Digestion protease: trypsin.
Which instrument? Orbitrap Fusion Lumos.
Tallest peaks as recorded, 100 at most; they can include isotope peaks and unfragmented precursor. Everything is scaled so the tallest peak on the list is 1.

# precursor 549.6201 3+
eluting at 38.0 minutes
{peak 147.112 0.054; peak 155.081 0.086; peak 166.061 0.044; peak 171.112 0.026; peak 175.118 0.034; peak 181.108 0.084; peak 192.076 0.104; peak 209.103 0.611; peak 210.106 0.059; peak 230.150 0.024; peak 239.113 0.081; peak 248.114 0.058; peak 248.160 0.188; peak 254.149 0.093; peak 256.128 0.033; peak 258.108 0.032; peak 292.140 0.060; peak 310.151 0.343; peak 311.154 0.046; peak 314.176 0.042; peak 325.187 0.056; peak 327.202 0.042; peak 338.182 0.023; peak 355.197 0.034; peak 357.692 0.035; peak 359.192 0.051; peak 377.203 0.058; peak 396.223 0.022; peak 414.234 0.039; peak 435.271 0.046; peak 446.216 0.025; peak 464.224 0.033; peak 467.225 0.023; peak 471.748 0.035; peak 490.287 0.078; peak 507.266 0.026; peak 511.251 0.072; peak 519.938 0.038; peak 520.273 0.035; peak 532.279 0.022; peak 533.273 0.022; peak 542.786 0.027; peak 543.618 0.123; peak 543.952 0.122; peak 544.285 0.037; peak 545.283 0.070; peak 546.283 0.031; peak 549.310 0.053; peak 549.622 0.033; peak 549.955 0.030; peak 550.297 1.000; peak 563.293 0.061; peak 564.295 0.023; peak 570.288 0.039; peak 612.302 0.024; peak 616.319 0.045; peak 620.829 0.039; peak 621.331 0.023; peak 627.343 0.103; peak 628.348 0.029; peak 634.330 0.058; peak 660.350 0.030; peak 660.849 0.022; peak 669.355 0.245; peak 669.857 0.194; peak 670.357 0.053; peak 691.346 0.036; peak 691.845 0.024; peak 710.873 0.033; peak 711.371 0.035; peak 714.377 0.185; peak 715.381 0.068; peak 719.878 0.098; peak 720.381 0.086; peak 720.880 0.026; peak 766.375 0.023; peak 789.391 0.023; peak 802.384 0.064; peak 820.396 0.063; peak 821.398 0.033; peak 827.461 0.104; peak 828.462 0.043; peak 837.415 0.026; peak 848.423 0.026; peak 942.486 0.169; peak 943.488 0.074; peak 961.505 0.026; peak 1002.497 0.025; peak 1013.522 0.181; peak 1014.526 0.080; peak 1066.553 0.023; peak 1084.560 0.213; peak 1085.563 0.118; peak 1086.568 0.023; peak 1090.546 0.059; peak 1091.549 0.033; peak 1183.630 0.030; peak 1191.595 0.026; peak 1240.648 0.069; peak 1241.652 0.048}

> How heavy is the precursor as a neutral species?
Applying (m/z − 1.00728) × 3 yields 1645.838 Da.

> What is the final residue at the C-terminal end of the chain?
Lysine (K).

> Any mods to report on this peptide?
No.

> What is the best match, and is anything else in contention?
  AHTPGVAADLSHIETK [confident, 99%]

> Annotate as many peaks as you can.
147.112 is y(1), 248.160 is y(2), 377.203 is y(3), 490.287 is y(4), 627.343 is y(5), 314.176 is y(5)++, 714.377 is y(6), 357.692 is y(6)++, 827.461 is y(7), 414.234 is y(7)++, 942.486 is y(8), 471.748 is y(8)++, 1013.522 is y(9), 507.266 is y(9)++, 1084.560 is y(10), 542.786 is y(10)++, 1183.630 is y(11), 1240.648 is y(12), 620.829 is y(12)++, 669.355 is y(13)++, 719.878 is y(14)++, 209.103 is b(2), 310.151 is b(3), 464.224 is b(5), 563.293 is b(6), 634.330 is b(7), 820.396 is b(9), 230.150 is y(2)-H2O, 359.192 is y(3)-H2O, 1066.553 is y(10)-H2O, 660.350 is y(13)-H2O++, 710.873 is y(14)-H2O++, 711.371 is y(14)-NH3++, 292.140 is b(3)-H2O, 446.216 is b(5)-H2O, 545.283 is b(6)-H2O, 616.319 is b(7)-H2O, 802.384 is b(9)-H2O, 1002.497 is b(11)-H2O, 570.288 is b(12)-H2O++, 691.346 is b(14)-H2O++, 181.108 is a(2), 543.618 is parent-H2O+++, 549.622 is parent+++, 155.081 is PG internal, 171.112 is VA internal, 239.113 is HT internal, 254.149 is PGV internal, 256.128 is TPG internal, 258.108 is AAD internal, 325.187 is PGVA internal, 338.182 is LSH internal, 355.197 is TPGV internal, 396.223 is PGVAA internal, 467.225 is SHIE internal, 511.251 is PGVAAD internal, 210.106 is b(2) iso1, 311.154 is b(3) iso1, 543.952 is parent-H2O+++ iso1, 544.285 is parent-H2O+++ iso2, 546.283 is b(6)-H2O iso1, 549.955 is parent+++ iso1, 564.295 is b(6) iso1, 621.331 is y(12)++ iso1, 628.348 is y(5) iso1, 660.849 is y(13)-H2O++ iso1, 669.857 is y(13)++ iso1, 670.357 is y(13)++ iso2, 691.845 is b(14)-H2O++ iso1, 715.381 is y(6) iso1, 720.381 is y(14)++ iso1, 720.880 is y(14)++ iso2, 821.398 is b(9) iso1, 828.462 is y(7) iso1, 943.488 is y(8) iso1, 1014.526 is y(9) iso1, 1085.563 is y(10) iso1, 1086.568 is y(10) iso2, 1241.652 is y(12) iso1

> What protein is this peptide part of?
Malate dehydrogenase, mitochondrial (MDH2, P40926), residues 59 to 74.

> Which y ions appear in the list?
y1, y2, y3, y4, y5, y6, y7, y8, y9, y10, y11, y12, y13 and y14.